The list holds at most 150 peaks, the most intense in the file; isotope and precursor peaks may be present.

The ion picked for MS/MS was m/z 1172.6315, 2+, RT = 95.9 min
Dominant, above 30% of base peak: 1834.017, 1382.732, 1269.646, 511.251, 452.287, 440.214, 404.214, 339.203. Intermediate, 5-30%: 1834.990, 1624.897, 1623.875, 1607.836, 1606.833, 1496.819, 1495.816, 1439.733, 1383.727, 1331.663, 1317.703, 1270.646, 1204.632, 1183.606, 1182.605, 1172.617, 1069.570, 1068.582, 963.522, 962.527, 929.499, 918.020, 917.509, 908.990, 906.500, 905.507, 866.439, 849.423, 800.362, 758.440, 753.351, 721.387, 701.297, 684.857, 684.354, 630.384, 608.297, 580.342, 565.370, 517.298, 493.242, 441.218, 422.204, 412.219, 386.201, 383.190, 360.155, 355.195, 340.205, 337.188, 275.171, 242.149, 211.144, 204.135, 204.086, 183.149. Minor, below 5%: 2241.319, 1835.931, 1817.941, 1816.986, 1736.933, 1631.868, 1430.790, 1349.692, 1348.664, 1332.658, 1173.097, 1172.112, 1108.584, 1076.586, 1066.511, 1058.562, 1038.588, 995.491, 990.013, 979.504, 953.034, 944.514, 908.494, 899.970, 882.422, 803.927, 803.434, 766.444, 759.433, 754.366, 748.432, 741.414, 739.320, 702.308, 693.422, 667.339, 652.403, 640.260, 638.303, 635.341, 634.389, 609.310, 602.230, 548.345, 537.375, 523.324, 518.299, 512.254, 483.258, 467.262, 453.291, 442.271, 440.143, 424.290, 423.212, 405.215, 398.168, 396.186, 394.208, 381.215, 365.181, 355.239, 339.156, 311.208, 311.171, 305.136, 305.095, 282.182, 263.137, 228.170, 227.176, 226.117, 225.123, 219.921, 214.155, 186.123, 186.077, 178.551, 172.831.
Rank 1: [-17.0265]-QGTIGAPIQLLSNYFQLIEAGK (confident)
Theoretical neutral mass: 2343.2474 Da; Bond coverage: 17 of 21; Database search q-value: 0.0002; Precursor neutral mass: 2343.248 Da
Assignments: 204.135 y2, 275.171 y3, 404.214 y4, 517.298 y5, 630.384 y6, 758.440 y7, 905.507 y8, 1068.582 y9, 1182.605 y10, 1269.646 y11, 1382.732 y12, 1495.816 y13, 1623.875 y14, 1834.017 y16, 917.509 y16^2, 953.034 y17^2, 383.190 b4, 440.214 b5, 511.251 b6, 608.297 b7, 721.387 b8, 962.527 b10, 186.123 y2-H2O, 386.201 y4-H2O, 741.414 y7-NH3, 1606.833 y14-NH3, 803.434 y14-H2O^2, 1816.986 y16-NH3, 908.494 y16-H2O^2, 908.990 y16-NH3^2, 365.181 b4-H2O, 422.204 b5-H2O, 493.242 b6-H2O, 944.514 b10-H2O, 355.195 a4, 412.219 a5, 483.258 a6, 183.149 int PI-CO, 211.144 int PI, 214.155 int IQ-CO, 226.117 int GAP, 227.176 int LL, 242.149 int IQ, 282.182 int API, 339.203 int PIQ, 452.287 int PIQL, 565.370 int PIQLL, 652.403 int PIQLLS, 340.205 int PIQ 13C, 405.215 y4 13C, 441.218 b5 13C, 453.291 int PIQL 13C, 512.254 b6 13C, 518.299 y5 13C, 963.522 b10 13C, 1183.606 y10 13C, 1270.646 y11 13C, 1383.727 y12 13C, 1496.819 y13 13C, 1607.836 y14-NH3 13C

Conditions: Derived from Psylliodes chrysocephalus. Recorded for this sample: material: whole body, adult females (pool of 4). Proteolysis: trypsin. The spectra come from Q Exactive, and fragmentation was by HCD.